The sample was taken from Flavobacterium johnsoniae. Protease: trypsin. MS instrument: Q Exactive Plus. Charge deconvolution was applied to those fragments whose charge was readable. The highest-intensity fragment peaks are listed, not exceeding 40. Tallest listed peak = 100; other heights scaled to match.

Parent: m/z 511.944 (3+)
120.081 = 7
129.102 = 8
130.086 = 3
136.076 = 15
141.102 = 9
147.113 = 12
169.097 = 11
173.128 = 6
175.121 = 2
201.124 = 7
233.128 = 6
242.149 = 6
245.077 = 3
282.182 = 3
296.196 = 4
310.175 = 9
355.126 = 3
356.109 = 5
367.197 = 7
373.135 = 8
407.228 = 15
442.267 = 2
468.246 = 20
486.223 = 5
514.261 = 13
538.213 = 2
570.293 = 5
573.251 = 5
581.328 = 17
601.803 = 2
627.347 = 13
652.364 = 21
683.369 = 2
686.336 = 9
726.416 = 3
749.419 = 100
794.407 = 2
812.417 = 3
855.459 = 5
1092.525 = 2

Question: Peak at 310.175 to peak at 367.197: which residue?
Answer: They sit 57.022 apart, and that matches glycine (G) (residue mass 57.021).

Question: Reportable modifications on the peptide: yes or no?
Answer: No modifications to list.

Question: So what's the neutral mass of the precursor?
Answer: It comes to 1532.810 Da, via (m/z − 1.00728) × 3.

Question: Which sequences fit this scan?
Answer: LSIQEDVPAITGYK
Chance of being right: 99%

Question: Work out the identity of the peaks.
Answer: 147.113 -> y1, 310.175 -> y2, 367.197 -> y3, 468.246 -> y4, 581.328 -> y5, 652.364 -> y6, 749.419 -> y7, 201.124 -> b2, 442.267 -> b4, 686.336 -> b6, 129.102 -> y1-H2O, 130.086 -> y1-NH3, 601.803 -> y11-H2O^2, 296.196 -> b3-H2O, 173.128 -> a2, 141.102 -> internal PA-CO, 169.097 -> internal PA, 242.149 -> internal IQ, 245.077 -> internal ED, 282.182 -> internal PAI, 355.126 -> internal QED-H2O, 373.135 -> internal QED, 136.076 -> immonium Y

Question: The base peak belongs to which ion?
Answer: It is y7 at m/z 749.419: the last 7 residues (PAITGYK), charge 1+.

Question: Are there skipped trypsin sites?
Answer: Count: 0.

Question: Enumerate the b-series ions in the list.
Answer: b2, b4 and b6.

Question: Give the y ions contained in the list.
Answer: y1, y2, y3, y4, y5, y6 and y7.